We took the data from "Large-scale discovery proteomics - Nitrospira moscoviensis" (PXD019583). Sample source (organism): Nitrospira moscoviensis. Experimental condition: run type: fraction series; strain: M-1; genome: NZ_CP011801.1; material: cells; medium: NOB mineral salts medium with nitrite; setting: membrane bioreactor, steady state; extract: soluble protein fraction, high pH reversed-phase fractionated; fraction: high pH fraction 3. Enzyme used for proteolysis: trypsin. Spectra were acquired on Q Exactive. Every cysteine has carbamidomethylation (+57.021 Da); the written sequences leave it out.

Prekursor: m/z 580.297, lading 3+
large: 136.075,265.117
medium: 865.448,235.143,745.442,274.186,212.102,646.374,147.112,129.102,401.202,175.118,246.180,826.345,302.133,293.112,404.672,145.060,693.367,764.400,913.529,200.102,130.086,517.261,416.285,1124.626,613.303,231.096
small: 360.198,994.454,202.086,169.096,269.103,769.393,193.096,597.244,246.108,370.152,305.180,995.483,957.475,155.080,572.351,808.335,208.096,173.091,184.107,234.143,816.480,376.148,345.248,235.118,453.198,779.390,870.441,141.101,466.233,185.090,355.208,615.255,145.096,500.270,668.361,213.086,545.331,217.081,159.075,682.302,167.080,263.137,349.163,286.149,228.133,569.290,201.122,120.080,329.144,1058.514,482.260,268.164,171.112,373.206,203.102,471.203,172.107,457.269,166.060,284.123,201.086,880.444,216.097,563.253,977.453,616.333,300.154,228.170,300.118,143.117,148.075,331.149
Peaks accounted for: 147.112 (y1 +K); 246.180 (y2 +V); 345.248 (y3 +V); 416.285 (y4 +A); 545.331 (y5 +E); 646.374 (y6 +T); 745.442 (y7 +V); 816.480 (y8 +A); 913.529 (y9 +P); 457.269 (y9(2+)); 1124.626 (y11 +PN); 145.060 (b2 +SG); 246.108 (b3 +T); 615.255 (b6 +TMH); 826.345 (b8 +PN); 129.102 (y1-H2O); 130.086 (y1-NH3); 228.170 (y2-H2O); 329.144 (b4-H2O); 597.244 (b6-H2O); 808.335 (b8-H2O); 404.672 (b8-H2O(2+)); 453.198 (b9-H2O(2+)); 268.164 (internal PAV); 284.123 (internal TEA-H2O); 300.154 (internal EAV); 302.133 (internal TEA); 370.152 (internal TMH); 401.202 (internal AVTE); 471.203 (internal TTMH); 569.290 (internal PAVTEA)
Candidate: SGTTMHPNPAVTEAVVK (prob. 99%)
Modifications: none
Intensity explained: 34%
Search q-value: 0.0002
Protein match: ferredoxin:thioredoxin reductase (NITMOv2_4069, A0A0K2GHM2)
Position in protein: 23-39
Protein's organism: Nitrospira moscoviensis
Measured neutral mass: 1737.869 Da
Order not fixed by the main ion series: S1-G2, T4-H6, P7-N8